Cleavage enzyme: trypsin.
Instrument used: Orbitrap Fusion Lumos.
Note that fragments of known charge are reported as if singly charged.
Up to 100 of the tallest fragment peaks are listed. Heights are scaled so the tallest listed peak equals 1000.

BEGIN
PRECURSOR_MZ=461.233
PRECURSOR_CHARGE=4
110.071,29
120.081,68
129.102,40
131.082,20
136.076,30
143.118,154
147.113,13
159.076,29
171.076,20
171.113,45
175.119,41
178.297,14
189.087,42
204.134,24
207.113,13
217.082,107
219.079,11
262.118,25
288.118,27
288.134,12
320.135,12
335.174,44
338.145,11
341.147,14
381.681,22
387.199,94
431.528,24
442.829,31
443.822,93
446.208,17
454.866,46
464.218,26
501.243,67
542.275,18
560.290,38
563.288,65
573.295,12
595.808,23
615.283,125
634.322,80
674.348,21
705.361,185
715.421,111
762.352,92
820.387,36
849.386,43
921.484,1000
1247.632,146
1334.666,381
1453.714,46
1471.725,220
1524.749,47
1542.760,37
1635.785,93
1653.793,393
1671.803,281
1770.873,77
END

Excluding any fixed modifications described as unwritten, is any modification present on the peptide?
No, there is none to report.

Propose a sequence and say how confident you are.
{"AVEAHSGASTTDSSLRPR": "very high"}

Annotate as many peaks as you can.
immonium H 110.071; AS-28 internal 131.082; a2 143.118; AS internal 159.076; ST-18 internal 171.076; b2 171.113; y1 175.119; ST internal 189.087; TD internal 217.082; EAH-18 internal 320.135; EAH internal 338.145; y10(2+) 560.290; y11(2+) 595.808; y6 715.421; y12 1247.632; y13 1334.666; y14-18 1453.714; y14 1471.725; y15-18 1524.749; y15 1542.760; y16-18 1653.793; y16 1671.803; y17 1770.873

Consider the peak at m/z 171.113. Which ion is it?
For m/z 171.113, the assignment is b2: the first 2 residues (AV), charge 1+.

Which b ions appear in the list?
b2.

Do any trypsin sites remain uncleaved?
Count: 0.